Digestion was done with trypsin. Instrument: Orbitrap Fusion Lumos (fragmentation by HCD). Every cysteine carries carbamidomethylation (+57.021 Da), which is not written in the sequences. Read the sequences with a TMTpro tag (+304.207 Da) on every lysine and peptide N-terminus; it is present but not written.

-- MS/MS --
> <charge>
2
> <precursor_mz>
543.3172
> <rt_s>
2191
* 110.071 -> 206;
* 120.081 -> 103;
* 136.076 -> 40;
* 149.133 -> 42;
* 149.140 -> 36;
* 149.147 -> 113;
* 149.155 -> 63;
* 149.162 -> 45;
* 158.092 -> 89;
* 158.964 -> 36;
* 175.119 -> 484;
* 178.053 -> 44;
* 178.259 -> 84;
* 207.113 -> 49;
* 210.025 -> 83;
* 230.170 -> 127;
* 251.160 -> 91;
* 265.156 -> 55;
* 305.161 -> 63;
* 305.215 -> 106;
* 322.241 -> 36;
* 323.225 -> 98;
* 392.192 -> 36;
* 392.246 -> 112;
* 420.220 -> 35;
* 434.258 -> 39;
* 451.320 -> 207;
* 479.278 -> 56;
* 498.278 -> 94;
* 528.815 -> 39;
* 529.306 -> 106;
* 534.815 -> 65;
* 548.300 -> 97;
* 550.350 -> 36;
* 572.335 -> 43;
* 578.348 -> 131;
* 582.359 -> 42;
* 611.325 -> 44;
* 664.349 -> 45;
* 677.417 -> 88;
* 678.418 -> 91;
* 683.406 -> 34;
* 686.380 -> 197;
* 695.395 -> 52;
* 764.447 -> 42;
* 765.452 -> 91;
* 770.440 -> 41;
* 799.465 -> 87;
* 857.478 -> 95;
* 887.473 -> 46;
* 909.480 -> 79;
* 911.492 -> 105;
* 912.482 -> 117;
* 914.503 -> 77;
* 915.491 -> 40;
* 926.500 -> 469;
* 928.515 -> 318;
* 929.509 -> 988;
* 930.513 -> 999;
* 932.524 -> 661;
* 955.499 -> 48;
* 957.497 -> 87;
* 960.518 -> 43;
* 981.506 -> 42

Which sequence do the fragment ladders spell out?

At charge 2+, a precursor m/z of 543.3172 gives a neutral mass of 1084.620 Da.

Stepping through the b ions from the N-terminus, beginning from a proton (1.007):
b1 392.246: +391.239 = S with the terminal +304.21
b2 479.278: +87.032 = S
b3 578.348: +99.070 = V
b4 677.417: +99.069 = V
b5 764.447: +87.030 = S
Last b ion to MH+ minus water: 303.17 = a gap, perhaps F + R

So far the sequence reads SSVVS<gap 303.17>, with masses in place of the unread parts.

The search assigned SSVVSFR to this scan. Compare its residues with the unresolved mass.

Gap 303.17 -> FR (303.170)
Its calculated mass is 1084.620 Da, and the precursor gives 1084.620.

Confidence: 98%
Fragment ions: {"immonium F": 120.08, "y1-NH3": 158.09, "y1": 175.12, "y2-NH3": 305.16, "whole tag": 305.22, "y3-NH3": 392.19, "b1": 392.25, "b2": 479.28, "a3": 550.35, "b3": 578.35, "b4": 677.42, "b5": 764.45}